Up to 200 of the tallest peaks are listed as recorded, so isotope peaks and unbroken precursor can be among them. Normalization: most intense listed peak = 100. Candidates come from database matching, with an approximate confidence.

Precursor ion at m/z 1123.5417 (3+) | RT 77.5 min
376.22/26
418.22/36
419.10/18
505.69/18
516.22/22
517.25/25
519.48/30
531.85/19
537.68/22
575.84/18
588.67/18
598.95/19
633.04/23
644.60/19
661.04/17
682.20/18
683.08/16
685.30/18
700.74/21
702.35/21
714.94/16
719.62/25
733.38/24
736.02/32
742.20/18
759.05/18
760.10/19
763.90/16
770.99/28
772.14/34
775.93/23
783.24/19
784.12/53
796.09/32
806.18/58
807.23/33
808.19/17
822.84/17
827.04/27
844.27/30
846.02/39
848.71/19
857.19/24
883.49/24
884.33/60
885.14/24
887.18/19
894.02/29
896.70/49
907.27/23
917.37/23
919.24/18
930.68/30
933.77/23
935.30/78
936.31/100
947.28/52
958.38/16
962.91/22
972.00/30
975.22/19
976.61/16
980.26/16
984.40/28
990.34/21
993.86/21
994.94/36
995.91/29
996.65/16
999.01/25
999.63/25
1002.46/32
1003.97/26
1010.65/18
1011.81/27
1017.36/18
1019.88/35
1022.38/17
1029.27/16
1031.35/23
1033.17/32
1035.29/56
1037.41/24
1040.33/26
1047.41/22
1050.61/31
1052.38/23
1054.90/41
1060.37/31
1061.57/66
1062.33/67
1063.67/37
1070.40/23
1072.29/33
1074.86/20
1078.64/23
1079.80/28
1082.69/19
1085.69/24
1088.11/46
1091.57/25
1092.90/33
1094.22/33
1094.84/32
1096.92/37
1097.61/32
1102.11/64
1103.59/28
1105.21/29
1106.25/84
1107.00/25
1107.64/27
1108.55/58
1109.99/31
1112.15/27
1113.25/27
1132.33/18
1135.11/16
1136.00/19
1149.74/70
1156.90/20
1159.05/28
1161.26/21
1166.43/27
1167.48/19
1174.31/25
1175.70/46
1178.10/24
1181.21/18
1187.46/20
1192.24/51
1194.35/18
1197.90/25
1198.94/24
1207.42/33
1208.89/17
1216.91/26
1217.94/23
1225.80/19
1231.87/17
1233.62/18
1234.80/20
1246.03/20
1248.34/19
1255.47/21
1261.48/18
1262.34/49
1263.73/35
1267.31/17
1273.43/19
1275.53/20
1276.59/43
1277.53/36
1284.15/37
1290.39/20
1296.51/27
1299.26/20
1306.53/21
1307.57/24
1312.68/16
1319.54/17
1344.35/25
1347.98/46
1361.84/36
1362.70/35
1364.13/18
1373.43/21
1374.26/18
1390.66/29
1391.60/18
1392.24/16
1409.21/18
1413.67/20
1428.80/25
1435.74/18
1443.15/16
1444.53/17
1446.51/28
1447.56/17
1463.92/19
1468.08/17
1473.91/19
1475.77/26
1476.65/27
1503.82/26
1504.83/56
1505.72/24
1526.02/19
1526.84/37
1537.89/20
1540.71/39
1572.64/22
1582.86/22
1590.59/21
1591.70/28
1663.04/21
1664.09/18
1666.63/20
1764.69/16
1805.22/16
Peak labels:
418.22  y3
517.25  y4
806.18  y6
935.30  y7
1262.34  y10
1097.61  y19++
1061.57  b8
1275.53  b10
1390.66  b11
1503.82  b12
1003.97  b17++
1109.99  b19++
1361.84  b23++
994.94  b17-H2O++
1475.77  b25++ or a12
807.23  y6 iso1
1391.60  b11 iso1
Top hit: [TMT6plex]-GTMSLQDVLTDLSAESEVLDVEC[Carbamidomethyl]EVQDR at M+1
Confidence: 90%
Elemental formula: C136[13C]4H232N35[15N]O55S2
Share of listed intensity explained: 11%
Taxon: Homo sapiens
Residues the ladder does not order: G1-V8, S13-E17, D20-V21, Q26-R28

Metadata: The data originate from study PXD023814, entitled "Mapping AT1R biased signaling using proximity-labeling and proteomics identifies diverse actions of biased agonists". Derived from Homo sapiens. Conditions of this sample: material: cells (streptavidin-enriched proximity-labeled proteins); genotype: doxycycline-inducible AT1R-APEX overexpression; extract: biotin-streptavidin enrichment; method: TMT multiplexed labeling, Orbitrap. For digestion, trypsin was used. Fragment ions were generated by CID. Fragment tolerance: 0.5 m/z.